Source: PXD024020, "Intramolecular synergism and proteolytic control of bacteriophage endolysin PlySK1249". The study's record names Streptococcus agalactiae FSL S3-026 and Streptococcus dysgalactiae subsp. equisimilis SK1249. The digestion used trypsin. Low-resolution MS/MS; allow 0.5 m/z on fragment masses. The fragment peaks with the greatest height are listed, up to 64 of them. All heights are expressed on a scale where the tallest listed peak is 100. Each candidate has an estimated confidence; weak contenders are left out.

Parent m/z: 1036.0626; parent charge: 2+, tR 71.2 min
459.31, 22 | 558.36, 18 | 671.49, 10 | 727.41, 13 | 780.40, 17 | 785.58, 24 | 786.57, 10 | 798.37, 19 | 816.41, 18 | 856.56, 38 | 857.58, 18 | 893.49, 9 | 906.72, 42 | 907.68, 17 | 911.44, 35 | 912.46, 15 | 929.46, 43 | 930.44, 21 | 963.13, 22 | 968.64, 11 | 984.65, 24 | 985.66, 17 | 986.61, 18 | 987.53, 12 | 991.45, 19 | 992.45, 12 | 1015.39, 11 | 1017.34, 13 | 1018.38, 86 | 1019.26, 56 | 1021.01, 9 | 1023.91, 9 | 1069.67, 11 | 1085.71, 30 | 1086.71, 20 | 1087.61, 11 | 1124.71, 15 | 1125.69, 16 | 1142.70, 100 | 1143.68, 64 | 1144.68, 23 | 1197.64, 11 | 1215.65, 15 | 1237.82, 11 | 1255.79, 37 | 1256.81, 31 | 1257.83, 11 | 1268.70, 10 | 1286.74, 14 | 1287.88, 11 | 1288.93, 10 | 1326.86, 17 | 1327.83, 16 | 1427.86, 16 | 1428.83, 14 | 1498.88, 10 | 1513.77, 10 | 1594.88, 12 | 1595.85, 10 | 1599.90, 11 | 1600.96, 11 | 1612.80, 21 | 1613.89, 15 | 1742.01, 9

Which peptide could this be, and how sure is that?
EWGVTATALGTQANLVQALK, 99%

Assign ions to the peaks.
459.31 (y4), 558.36 (y5), 671.49 (y6), 727.41 (b7-H2O), 785.58 (y7), 786.57 (y7+i), 798.37 (b8-H2O), 816.41 (b8), 856.56 (y8), 857.58 (y8+i), 911.44 (b9-H2O), 912.46 (b9-H2O+i), 929.46 (b9), 930.44 (b9+i), 984.65 (y9), 985.66 (y9+i), 986.61 (b10), 987.53 (b10+i), 1069.67 (b11-H2O), 1085.71 (y10), 1086.71 (y10+i), 1124.71 (y11-H2O), 1125.69 (y11-NH3), 1142.70 (y11), 1143.68 (y11+i), 1197.64 (b12-H2O), 1215.65 (b12), 1255.79 (y12), 1256.81 (y12+i), 1268.70 (b13-H2O), 1286.74 (b13), 1287.88 (b13+i), 1326.86 (y13), 1327.83 (y13+i), 1427.86 (y14), 1428.83 (y14+i), 1498.88 (y15), 1513.77 (b15), 1594.88 (b16-H2O), 1599.90 (y16), 1600.96 (y16+i), 1612.80 (b16), 1613.89 (b16+i)

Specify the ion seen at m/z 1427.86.
The ion y14 gives the peak at m/z 1427.86; it corresponds to the last 14 residues (TALGTQANLVQALK), charge 1+.